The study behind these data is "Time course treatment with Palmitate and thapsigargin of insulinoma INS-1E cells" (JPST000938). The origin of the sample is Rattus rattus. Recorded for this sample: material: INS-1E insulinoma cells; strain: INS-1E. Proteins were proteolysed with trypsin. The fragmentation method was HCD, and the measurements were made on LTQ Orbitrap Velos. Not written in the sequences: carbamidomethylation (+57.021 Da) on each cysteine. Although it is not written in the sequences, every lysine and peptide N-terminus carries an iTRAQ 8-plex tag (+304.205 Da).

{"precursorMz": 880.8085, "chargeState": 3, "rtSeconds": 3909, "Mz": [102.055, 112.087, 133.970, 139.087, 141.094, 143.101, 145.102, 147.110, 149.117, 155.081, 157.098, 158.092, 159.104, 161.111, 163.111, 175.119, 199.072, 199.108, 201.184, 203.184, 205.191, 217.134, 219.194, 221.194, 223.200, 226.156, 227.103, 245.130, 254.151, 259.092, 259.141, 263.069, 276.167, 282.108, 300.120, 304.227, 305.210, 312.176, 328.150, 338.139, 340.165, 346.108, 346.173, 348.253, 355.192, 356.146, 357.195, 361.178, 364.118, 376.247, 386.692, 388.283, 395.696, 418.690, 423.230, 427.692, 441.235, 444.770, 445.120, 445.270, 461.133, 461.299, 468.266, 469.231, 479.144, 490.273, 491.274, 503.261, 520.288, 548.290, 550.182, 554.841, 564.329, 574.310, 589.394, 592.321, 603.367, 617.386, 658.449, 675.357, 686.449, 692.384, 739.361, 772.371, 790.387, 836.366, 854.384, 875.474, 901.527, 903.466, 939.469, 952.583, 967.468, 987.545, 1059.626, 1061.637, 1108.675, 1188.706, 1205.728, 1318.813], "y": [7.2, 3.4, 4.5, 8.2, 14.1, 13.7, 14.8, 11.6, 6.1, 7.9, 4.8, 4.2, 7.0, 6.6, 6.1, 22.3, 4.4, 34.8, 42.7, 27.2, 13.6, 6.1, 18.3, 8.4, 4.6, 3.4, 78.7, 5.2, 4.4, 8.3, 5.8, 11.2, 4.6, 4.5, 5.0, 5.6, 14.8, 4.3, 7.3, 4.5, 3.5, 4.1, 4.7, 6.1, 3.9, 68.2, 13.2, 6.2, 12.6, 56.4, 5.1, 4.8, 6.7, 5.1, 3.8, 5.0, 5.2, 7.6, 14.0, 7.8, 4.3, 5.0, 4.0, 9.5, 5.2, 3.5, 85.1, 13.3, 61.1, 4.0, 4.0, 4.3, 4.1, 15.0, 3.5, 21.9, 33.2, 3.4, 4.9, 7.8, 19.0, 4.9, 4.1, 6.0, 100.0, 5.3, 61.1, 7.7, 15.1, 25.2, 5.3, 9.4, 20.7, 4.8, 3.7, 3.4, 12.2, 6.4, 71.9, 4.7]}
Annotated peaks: 790.39 b5-CH4SO; 491.27 b2; 1205.73 y8; 356.15 int(PEE); 854.38 b5; 520.29 y4; 376.25 b1; 603.37 y8++; 903.47 b6-CH4SO; 175.12 y1; 592.32 b3; 967.47 b6; 686.45 int(PGVK); 574.31 b3-H2O; 305.21 tag ion; 503.26 y4-NH3; 364.12 int(DTM[Oxidation]); 1108.68 y7; 469.23 int(LPEE); 952.58 y5; 675.36 b4-CH4SO; 102.06 immonium E; 1188.71 y8-NH3; 348.25 a1; 259.14 y2-NH3; 836.37 b5-H2O; 939.47 a6; 479.14 int(DTM[Oxidation]D); 1318.81 y9; 346.17 int(PFT); 276.17 y2; 338.14 int(PEE-H2O); 254.15 int(PGV); 554.84 y7++; 158.09 y1-NH3; 564.33 a3; 346.11 int(DTM[Oxidation]-H2O); 739.36 b4; 423.23 y3; 589.39 int(GVK); 112.09 immonium R-NH3
Leading candidate: ADTM[Oxidation]DLPEELPGVKPFTR (prob. 99%)
Formula: C103[13C]14H190N28[15N]2O36S
Calculated mass: 2639.4090 Da
Intensity explained: 60%
From protein: Methylmalonyl-CoA mutase, mitochondrial (Mmut, D3ZKG1)
Location: 159-176